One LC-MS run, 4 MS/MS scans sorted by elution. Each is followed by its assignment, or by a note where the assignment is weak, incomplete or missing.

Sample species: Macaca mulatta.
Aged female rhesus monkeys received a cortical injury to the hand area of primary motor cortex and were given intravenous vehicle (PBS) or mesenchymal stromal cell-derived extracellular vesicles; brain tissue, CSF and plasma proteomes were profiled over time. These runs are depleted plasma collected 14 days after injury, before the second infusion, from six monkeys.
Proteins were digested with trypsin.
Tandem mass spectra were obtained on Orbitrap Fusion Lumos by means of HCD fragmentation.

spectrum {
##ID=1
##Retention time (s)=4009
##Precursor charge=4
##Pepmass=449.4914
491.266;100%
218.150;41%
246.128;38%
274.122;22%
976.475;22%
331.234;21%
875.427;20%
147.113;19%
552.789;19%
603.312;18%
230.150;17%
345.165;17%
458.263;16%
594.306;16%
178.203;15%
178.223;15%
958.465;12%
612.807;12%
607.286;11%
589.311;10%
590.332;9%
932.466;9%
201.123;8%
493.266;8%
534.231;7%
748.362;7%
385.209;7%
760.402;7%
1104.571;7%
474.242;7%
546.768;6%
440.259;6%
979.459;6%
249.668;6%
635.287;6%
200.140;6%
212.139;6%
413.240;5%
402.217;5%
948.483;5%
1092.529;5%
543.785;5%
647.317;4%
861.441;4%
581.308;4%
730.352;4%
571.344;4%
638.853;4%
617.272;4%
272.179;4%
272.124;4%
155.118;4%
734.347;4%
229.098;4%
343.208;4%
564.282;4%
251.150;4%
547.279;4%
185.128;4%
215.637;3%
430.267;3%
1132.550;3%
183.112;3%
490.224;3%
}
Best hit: TKDLLFRDDTVC(cam)LAK
Est. probability: 0.99
Precursor mass error: +1.1 ppm
Annotated peaks: 147.113 y1, 218.150 y2, 331.234 y3, 491.266 y4, 590.332 y5, 612.807 y10++, 230.150 b2, 458.263 b4, 571.344 b5, 1104.571 b9, 552.789 b9++, 603.312 b10++, 200.140 y2-H2O, 201.123 y2-NH3, 474.242 y4-NH3, 212.139 b2-H2O, 543.785 b9-H2O++, 594.306 b10-H2O++, 430.267 a4, 185.128 int(LA), 246.128 int(C(cam)L-CO), 274.122 int(C(cam)L), 534.231 int(FRDD)

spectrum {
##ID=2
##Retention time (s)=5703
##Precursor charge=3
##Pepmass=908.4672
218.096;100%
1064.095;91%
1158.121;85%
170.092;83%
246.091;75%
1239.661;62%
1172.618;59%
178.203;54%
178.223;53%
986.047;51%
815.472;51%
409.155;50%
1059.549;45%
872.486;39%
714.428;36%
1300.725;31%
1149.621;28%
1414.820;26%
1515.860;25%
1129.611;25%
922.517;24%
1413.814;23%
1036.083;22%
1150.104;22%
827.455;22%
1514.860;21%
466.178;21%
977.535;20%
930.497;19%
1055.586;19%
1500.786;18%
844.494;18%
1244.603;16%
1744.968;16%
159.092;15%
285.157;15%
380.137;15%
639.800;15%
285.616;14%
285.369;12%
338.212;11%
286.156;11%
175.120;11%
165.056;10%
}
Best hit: NMYGMGVQVTQTLKLEDTPKINSR
Est. probability: 0.99
Precursor mass error: +0.6 ppm
Annotated peaks: 175.120 y1, 714.428 y6, 815.472 y7, 930.497 y8, 1059.549 y9, 1172.618 y10, 1300.725 y11, 1413.814 y12, 1514.860 y13, 872.486 y15++, 986.047 y17++, 1064.095 y19++, 1129.611 y20++, 1158.121 y21++, 1239.661 y22++, 246.091 b2, 409.155 b3, 466.178 b4, 977.535 y17-NH3++, 1055.586 y19-NH3++, 1149.621 y21-NH3++, 218.096 a2, 285.157 int(GVQ), 1414.820 y12 isotope, 1515.860 y13 isotope

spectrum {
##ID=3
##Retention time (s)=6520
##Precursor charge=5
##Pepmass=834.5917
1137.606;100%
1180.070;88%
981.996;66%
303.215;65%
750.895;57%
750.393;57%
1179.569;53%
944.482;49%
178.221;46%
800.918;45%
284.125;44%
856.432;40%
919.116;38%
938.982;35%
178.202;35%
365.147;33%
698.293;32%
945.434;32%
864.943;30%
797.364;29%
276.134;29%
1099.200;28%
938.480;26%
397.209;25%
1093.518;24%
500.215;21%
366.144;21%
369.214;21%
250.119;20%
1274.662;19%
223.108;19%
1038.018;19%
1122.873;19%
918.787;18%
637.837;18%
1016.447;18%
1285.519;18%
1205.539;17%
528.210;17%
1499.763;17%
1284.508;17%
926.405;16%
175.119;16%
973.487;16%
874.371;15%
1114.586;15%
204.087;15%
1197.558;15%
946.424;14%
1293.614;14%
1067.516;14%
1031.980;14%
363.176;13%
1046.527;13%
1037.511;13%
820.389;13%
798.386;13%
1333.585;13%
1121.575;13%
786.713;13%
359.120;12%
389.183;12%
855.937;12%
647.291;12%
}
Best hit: YSNYFQAPSDYRYYPYQSFQTPQHPSFLFQDKR
Est. probability: 0.90
Precursor mass error: +1.0 ppm
Annotated peaks: 175.119 y1, 303.215 y2, 1137.606 y9, 1274.662 y10, 637.837 y10++, 750.393 y12++, 800.918 y13++, 864.943 y14++, 938.480 y15++, 981.996 y16++, 1099.200 y26+++, 1122.873 y27+++, 365.147 b3, 528.210 b4, 874.371 b7, 855.937 y14-H2O++, 856.432 y14-NH3++, 973.487 y16-NH3++, 1037.511 y17-NH3++, 223.108 a2, 500.215 a4, 363.176 int(PQH), 389.183 int(PYQ), 750.895 y12++ isotope, 938.982 y15++ isotope, 1038.018 y17-NH3++ isotope
Another precursor seems to contribute: SHC(cam)LAEVENDEMPADLPSLAADYVESKDVC(cam)KNYAEAK, 5+, precursor 834.58. Ions: 698.293 b6, 797.364 b7, 926.405 b8, 1197.558 y10

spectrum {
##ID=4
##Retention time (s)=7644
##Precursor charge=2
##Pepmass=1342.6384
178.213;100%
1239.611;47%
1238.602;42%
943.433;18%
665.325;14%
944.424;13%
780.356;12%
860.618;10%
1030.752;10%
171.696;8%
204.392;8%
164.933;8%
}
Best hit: YGVGQC(cam)ITDNGPAIPVVYDFGDAQK
Est. probability: 0.60
Annotated peaks: 665.325 y6, 780.356 y7, 943.433 y8, 1238.602 y11, 1239.611 y11 isotope